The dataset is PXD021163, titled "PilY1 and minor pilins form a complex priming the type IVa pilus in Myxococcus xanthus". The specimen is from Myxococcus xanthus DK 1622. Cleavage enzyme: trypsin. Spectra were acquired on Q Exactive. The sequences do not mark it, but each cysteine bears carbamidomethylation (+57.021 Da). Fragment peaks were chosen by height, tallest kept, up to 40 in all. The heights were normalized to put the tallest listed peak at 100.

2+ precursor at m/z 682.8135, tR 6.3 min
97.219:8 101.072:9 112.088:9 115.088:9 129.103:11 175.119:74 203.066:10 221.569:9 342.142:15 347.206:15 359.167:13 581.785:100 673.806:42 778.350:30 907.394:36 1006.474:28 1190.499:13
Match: SDRVEACAETAR
Chance of being right: 0.99
Precursor error: -1.9 ppm; Bond coverage: 6 of 11; Protein: Uncharacterized protein (MXAN_1366, Q1DCK0); Neutral mass: 1363.612 Da; Residues the ladder does not order: S1-D2, A6-E9, T10-A11
Identified fragments:
| m/z | ion |
|---|---|
| 112.088 | imm R-NH3 |
| 175.119 | y1 |
| 203.066 | b2 |
| 342.142 | b3-NH3 |
| 347.206 | y3 |
| 359.167 | b3 |
| 581.785 | y10^2 |
| 673.806 | parent-H2O^2 |
| 778.350 | y7 |
| 907.394 | y8 |